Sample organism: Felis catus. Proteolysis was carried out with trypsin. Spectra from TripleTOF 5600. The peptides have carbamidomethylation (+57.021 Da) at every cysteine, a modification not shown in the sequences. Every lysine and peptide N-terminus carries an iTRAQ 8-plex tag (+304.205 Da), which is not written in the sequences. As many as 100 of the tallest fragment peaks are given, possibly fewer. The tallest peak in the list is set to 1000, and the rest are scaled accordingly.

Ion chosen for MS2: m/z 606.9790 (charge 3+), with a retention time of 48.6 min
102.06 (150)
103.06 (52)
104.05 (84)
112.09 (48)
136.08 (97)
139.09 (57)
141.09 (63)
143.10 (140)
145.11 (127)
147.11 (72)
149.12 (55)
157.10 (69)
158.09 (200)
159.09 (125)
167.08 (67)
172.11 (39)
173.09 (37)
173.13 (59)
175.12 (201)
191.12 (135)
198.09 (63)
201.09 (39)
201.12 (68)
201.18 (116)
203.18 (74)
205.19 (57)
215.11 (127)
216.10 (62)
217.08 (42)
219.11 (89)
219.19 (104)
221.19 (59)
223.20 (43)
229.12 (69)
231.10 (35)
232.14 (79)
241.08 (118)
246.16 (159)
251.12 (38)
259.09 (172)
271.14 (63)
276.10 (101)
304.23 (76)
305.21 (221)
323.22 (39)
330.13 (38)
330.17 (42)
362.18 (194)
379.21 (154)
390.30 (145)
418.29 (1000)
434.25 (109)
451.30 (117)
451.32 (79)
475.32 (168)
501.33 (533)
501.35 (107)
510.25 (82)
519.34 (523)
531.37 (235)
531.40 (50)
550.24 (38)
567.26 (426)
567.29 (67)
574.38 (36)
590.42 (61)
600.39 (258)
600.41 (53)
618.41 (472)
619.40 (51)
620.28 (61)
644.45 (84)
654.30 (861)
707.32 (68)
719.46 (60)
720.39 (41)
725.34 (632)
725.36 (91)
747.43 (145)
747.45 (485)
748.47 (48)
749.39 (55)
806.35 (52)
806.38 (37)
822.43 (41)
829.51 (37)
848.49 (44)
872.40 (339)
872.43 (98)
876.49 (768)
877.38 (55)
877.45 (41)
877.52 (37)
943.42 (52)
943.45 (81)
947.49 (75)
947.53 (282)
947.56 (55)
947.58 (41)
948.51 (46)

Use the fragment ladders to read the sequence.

The precursor, m/z 606.9790 with charge state 3+, has neutral mass 1817.915 Da.

y ladder from the C-terminus, baseline water + proton = 19.018:
y1 175.12: +156.10 = R
y2 232.14: +57.02 = G
y3 379.21: +147.07 = F
y4 510.25: +131.04 = M
y5 567.26: +57.01 = G
y6 654.30: +87.04 = S
y7 725.34: +71.04 = A
y8 872.40: +147.06 = F
y9 943.45: +71.05 = A
From the last y ion up to MH+: 875.47 = a gap (residues unknown)

b ladder as read from the N-terminus, with a proton (1.007) as the base:
b1 418.29: +417.28 = L/I with the terminal +304.21
b2 519.34: +101.05 = T
b3 618.41: +99.07 = V
b4 747.45: +129.04 = E
b5 876.49: +129.04 = E
b6 947.53: +71.04 = A

With a calculated mass of 1817.929 Da, LTVEEAFASGMFGR is the matched peptide. These steps cannot tell L from I.

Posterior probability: 99%
Annotation: 102.06 [immonium E]; 104.05 [immonium M]; 112.09 [immonium R-NH3]; 158.09 [y_1-NH3]; 173.13 [int(TV-CO)]; 175.12 [y_1]; 191.12 [int(AF-CO)]; 201.12 [int(TV)]; 215.11 [y_2-NH3]; 219.11 [int(AF)]; 229.12 [int(VE)]; 231.10 [int(EE-CO)]; 232.14 [y_2]; 259.09 [int(EE)]; 276.10 [int(SGM)]; 305.21 [cleaved tag]; 330.13 [int(EEA)]; 362.18 [y_3-NH3]; 379.21 [y_3]; 390.30 [a_1]; 418.29 [b_1]; 501.33 [b_2-H2O]; 510.25 [y_4]; 519.34 [b_2]; 550.24 [y_5-NH3]; 567.26 [y_5]; 590.42 [a_3]; 600.41 [b_3-H2O]; 618.41 [b_3]; 654.30 [y_6]; 707.32 [y_7-H2O]; 725.34 [y_7]; 747.45 [b_4]; 872.40 [y_8]; 876.49 [b_5]; 943.45 [y_9]; 947.53 [b_6]